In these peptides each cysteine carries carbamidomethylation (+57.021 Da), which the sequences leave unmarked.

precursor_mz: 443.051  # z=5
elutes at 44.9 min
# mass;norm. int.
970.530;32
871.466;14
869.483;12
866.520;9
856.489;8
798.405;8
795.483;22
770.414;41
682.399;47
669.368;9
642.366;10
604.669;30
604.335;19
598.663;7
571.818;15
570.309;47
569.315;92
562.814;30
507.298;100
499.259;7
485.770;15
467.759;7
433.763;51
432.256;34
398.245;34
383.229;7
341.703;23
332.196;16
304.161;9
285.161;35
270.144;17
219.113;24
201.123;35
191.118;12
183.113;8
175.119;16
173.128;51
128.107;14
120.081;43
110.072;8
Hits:
1. VTSIADRLNVEFALIHKER (confidence 99%)
Formula: C98H163N29O29; Theoretical neutral mass: 2210.2172 Da; Intensity explained: 84%; Cleavages seen: 13 of 18; Source protein: Ribose-phosphate pyrophosphokinase 2 (PRPS2, P11908); Order taken from the database: V1-T2, S3-I4, A5-L8
Fragment assignments:
* 175.119 = y1
* 304.161 = y2
* 432.256 = y3
* 569.315 = y4
* 285.161 = y4 2+
* 682.399 = y5
* 341.703 = y5 2+
* 795.483 = y6
* 398.245 = y6 2+
* 866.520 = y7
* 433.763 = y7 2+
* 507.298 = y8 2+
* 571.818 = y9 2+
* 604.335 = y15 3+
* 201.123 = b2
* 856.489 = b8
* 970.530 = b9
* 485.770 = b9 2+
* 562.814 = y9-H2O 2+
* 669.368 = y11-H2O 2+
* 183.113 = b2-H2O
* 270.144 = b3-H2O
* 383.229 = b4-H2O
* 173.128 = a2
* 191.118 = FA-CO internal
* 219.113 = FA internal
* 332.196 = FAL internal
* 499.259 = DRLN internal
* 110.072 = imm(H)
* 120.081 = imm(F)
* 604.669 = y15 3+ isotope

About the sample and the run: Sample source (organism): Homo sapiens. Enzymatic digestion was performed using trypsin. The experiment used HCD for fragmentation.